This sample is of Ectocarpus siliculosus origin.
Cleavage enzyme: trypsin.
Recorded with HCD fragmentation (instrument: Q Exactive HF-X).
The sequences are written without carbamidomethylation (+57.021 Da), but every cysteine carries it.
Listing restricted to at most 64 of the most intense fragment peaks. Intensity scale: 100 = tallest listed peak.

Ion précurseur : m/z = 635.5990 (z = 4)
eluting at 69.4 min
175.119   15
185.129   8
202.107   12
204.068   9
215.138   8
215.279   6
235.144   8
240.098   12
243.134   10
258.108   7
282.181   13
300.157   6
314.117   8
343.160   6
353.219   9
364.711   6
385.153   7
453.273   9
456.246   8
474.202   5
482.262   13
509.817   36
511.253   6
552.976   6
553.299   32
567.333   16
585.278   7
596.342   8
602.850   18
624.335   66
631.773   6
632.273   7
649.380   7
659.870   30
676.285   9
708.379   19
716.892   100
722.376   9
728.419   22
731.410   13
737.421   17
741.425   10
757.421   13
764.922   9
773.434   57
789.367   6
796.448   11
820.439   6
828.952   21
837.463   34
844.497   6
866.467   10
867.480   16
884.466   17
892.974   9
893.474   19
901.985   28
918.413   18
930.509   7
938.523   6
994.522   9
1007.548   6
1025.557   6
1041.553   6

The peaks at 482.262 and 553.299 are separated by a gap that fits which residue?
Subtraction gives 71.037, which matches the residue mass of alanine (A) (71.037).

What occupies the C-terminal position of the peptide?
Residue: arginine (R).

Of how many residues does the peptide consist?
Peptide length = 24 residues.

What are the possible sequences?
* PAIAEAAIEQLNNADLGGRPIHIR 99%

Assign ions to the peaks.
- y1, 175.119
- int. AI, 185.129
- int. IE-28, 215.138
- int. EQ-18, 240.098
- int. IE, 243.134
- int. EQ, 258.108
- b3, 282.181
- int. ADL, 300.157
- int. AEAA, 343.160
- b4, 353.219
- y8^2, 453.273
- b5, 482.262
- y9^2, 509.817
- b6, 553.299
- y10^2, 567.333
- a7, 596.342
- y11^2, 602.850
- b7, 624.335
- y12^2, 659.870
- y13-17^2, 708.379
- y13^2, 716.892
- b8, 737.421
- y14-17^2, 764.922
- y14^2, 773.434
- y15-17^2, 828.952
- y15^2, 837.463
- b9, 866.467
- y16-18^2, 892.974
- y16-17^2, 893.474
- y16^2, 901.985
- b10, 994.522